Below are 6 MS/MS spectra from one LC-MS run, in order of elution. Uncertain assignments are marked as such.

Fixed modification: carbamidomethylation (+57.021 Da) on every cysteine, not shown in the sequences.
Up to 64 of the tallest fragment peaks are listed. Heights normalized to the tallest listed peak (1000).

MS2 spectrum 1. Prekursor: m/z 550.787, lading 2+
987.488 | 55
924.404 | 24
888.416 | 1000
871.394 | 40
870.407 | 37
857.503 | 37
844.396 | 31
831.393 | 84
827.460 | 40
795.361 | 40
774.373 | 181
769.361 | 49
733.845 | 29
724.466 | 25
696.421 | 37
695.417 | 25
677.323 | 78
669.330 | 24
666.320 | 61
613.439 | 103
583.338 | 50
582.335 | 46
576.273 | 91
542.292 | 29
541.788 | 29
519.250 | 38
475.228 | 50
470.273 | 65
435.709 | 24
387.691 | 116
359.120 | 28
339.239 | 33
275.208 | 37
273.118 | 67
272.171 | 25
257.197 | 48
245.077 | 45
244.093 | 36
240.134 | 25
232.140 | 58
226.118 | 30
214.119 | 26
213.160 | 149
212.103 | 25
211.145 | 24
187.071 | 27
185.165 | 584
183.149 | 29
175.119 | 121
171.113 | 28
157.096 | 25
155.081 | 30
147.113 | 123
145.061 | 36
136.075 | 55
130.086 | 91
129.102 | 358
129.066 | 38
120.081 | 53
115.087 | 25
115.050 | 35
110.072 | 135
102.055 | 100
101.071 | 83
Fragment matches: none made
Proposed peptides: no confident match

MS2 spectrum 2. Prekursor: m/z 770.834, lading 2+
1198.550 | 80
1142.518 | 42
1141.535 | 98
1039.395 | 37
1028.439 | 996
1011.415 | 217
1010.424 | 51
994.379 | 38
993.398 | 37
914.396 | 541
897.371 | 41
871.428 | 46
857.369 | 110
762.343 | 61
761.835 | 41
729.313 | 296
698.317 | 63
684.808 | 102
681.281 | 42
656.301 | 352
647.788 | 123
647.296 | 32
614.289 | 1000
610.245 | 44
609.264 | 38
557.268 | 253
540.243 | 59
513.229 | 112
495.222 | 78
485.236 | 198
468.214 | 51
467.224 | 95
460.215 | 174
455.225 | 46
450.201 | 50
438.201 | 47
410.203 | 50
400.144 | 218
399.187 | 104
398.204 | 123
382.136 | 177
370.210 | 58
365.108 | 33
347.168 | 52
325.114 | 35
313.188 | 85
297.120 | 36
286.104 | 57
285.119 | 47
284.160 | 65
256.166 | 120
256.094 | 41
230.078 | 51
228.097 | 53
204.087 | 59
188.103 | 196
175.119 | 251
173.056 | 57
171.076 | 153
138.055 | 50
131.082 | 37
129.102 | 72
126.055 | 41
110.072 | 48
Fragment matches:
171.076 internal GP(+15.99)
173.056 b2
175.119 y1
228.097 internal GGP(+15.99)
230.078 b3
284.160 internal P(+15.99)GI
285.119 internal GGP(+15.99)G
286.104 internal P(+15.99)GD
325.114 b4-H2O
347.168 y3
382.136 b5-H2O
398.204 internal P(+15.99)GIN
400.144 b5
455.225 internal P(+15.99)GING
460.215 y4
485.236 a6
495.222 b6-H2O
513.229 b6
540.243 y5-NH3
557.268 y5
609.264 b7-H2O
610.245 b7-NH3
614.289 y6
647.296 y13-H2O²⁺
647.788 y13-NH3²⁺
656.301 y13²⁺
684.808 y14²⁺
729.313 y7
761.835 prec-H2O²⁺
762.343 prec-H2O²⁺ M+1
857.369 y8
897.371 y9-NH3
914.396 y9
1010.424 y10-H2O
1011.415 y10-NH3
1028.439 y10
1141.535 y11
1198.550 y12
Proposed peptides:
#1 DGGP(+15.99)GINGQDGPP(+15.99)GDR: 0.90
PTMs: oxidation on P4 and oxidation on P13

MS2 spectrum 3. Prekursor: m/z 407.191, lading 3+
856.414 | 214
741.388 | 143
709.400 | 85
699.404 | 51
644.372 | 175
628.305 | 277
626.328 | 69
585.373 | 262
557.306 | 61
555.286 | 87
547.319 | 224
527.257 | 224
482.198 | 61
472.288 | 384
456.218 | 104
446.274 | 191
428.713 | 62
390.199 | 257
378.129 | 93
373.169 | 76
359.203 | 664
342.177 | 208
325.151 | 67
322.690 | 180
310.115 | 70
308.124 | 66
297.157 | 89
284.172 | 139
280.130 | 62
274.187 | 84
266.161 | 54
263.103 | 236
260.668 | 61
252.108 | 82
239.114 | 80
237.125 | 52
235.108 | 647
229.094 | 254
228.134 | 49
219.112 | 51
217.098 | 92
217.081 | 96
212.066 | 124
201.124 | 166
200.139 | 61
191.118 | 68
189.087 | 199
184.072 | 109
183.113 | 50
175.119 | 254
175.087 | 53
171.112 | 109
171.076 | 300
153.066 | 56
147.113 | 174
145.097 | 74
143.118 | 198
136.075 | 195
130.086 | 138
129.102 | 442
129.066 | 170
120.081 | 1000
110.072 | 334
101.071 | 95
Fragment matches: none made
Proposed peptides: none found

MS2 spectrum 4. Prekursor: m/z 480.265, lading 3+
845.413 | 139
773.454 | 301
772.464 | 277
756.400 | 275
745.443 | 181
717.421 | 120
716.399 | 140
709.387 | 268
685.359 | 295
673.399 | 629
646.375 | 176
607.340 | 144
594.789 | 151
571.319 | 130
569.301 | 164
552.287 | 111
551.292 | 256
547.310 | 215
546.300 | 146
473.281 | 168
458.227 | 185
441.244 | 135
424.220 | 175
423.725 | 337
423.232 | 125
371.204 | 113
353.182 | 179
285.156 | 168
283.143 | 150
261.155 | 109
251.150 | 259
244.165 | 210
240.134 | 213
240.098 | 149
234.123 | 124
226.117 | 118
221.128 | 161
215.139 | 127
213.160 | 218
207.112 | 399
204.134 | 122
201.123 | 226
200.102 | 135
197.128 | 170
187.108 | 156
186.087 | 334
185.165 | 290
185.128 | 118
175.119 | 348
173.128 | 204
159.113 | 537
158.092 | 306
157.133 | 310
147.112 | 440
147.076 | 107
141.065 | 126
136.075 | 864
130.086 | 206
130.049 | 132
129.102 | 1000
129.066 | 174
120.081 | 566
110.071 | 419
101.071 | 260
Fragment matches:
101.071 a1
110.071 imm. H
129.102 y1-H2O
130.086 y1-NH3
147.112 y1
240.098 b2-NH3
353.182 b3-NH3
371.204 y3
423.232 b4-H2O
424.220 b4-NH3
441.244 b4
458.227 y4
551.292 b5-H2O
569.301 b5
571.319 y5
685.359 y6
756.400 y7
Proposed peptides:
#1 QQLAQLANLSHSK selected as M+1: 0.99
PTMs: none

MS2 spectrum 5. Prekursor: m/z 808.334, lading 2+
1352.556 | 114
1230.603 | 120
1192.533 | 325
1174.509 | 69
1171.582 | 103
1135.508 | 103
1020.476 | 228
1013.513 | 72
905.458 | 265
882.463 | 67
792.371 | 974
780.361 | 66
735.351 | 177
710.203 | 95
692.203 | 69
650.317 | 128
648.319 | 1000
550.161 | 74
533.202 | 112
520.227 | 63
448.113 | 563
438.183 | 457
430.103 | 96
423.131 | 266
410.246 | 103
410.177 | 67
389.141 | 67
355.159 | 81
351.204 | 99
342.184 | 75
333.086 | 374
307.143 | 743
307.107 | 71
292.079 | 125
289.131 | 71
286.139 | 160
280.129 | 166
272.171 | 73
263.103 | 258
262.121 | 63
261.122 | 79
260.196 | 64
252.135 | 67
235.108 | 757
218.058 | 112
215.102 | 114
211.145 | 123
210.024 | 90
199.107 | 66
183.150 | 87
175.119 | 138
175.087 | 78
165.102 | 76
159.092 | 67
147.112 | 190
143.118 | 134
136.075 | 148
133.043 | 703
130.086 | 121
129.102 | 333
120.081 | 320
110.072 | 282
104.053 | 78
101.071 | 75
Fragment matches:
104.053 imm. M
120.081 imm. F
129.102 y1-H2O
130.086 y1-NH3
133.043 imm. C(cam)
147.112 y1
183.150 internal PL-CO
211.145 internal PL
218.058 internal CG
235.108 a2
263.103 b2
286.139 internal DIG
289.131 y2-H2O
292.079 internal MC
307.143 y2
333.086 internal CGD
342.184 internal PLM
423.131 b3
438.183 y3
448.113 internal CGDD
648.319 y5
692.203 b6-H2O
710.203 b6
735.351 y6
792.371 y7
905.458 y8
1020.476 y9
1135.508 y10
1174.509 y11-H2O
1192.533 y11
1352.556 y12
Proposed peptides:
#1 DFCGDDIGSPLMCK selected as M+1: 0.99
PTMs: only the fixed ones

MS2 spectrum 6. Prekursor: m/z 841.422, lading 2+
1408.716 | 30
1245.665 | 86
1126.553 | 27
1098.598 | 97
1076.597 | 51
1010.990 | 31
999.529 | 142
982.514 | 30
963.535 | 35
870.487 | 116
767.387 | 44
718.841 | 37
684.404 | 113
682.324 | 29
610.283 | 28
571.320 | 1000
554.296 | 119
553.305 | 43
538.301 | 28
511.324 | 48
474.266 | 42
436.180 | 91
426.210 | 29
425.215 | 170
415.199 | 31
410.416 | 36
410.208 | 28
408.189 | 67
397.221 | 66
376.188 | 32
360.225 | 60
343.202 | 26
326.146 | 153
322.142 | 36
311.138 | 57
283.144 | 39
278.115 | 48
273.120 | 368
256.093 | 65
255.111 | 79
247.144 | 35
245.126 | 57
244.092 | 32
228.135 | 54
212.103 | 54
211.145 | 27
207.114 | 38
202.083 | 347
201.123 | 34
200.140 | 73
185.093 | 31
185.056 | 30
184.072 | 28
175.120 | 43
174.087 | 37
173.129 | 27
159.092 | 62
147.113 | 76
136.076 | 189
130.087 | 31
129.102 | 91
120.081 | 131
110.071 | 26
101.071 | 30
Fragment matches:
120.081 imm. F
129.102 y1-H2O
130.087 y1-NH3
136.076 imm. Y
147.113 y1
159.092 imm. W
174.087 a2
184.072 b2-H2O
185.056 b2-NH3
202.083 b2
211.145 internal IP
212.103 internal PN
245.126 a3
247.144 internal FV
255.111 b3-H2O
256.093 b3-NH3
273.120 b3
283.144 internal YF-CO
311.138 internal YF
322.142 internal SAY
326.146 internal PNN
343.202 y3-NH3
360.225 y3
376.188 internal FVE
397.221 internal WIP
408.189 a4
410.208 internal YFV
415.199 internal VEW
425.215 internal PNNV
436.180 b4
474.266 y4
554.296 y5-NH3
571.320 y5
682.324 b6
684.404 y6
870.487 y7
999.529 y8
1098.598 y9
1245.665 y10
1408.716 y11
Proposed peptides:
#1 NSAYFVEWIPNNVK selected as M+1: 0.99
PTMs: none

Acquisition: This one is from Dreissena rostriformis bugensis. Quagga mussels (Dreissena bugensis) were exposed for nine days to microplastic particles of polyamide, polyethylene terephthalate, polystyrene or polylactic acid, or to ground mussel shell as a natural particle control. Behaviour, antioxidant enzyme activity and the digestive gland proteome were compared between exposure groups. Sample details: material: digestive gland. The peptides come from proteins digested with trypsin. Acquisition instrument: Q Exactive HF-X.